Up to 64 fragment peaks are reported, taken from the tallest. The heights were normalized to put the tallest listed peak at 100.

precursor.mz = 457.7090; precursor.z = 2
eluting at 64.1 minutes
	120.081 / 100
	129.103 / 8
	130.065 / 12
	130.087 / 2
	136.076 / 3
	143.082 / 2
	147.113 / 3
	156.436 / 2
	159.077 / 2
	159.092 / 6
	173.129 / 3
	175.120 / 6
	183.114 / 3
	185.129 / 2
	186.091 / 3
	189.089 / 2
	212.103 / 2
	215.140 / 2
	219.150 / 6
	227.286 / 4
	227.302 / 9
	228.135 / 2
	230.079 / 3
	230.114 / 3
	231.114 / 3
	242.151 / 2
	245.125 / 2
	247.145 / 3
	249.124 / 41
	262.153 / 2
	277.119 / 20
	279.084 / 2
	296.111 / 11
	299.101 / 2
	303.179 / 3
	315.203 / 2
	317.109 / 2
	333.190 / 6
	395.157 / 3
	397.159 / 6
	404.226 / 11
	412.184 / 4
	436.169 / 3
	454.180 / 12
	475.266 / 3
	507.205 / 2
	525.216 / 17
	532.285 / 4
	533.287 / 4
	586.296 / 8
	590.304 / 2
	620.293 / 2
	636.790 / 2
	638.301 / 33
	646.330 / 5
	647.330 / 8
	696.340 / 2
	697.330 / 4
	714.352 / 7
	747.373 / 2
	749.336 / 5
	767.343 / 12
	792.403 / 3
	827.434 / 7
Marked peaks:
y1 +K: 147.11
y2 +C[+45.9877]: 296.11
y3 +T: 397.16
y4 +G: 454.18
y5 +A: 525.22
y6 +L: 638.30
y7 +E: 767.34
b2 +FE: 277.12
y1-H2O: 129.10
y1-NH3: 130.09
y2-NH3: 279.08
y4-H2O: 436.17
y5-H2O: 507.21
y6-H2O: 620.29
y7-H2O: 749.34
a2: 249.12
int GT: 159.08
int LA: 185.13
int AGT-H2O: 212.10
int AGT: 230.11
int LAG: 242.15
imm. F: 120.08
Likeliest peptide: FELAGTC[+45.9877]K, confident
Calculated monoisotopic mass: 913.4038 Da
Mass error: -0.3 ppm
Matched intensity: 63%
Bond coverage: 7 of 7
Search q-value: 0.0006

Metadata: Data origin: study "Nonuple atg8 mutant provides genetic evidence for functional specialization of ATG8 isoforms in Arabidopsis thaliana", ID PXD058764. Species of origin: Arabidopsis thaliana. Sample details: strain: Col-0; material: seedlings, 7-day-old; extract: streptavidin pull-down of biotinylated proteins, on-bead trypsin digest. The sample was digested using trypsin. Measured on Orbitrap Exploris 480 (HCD).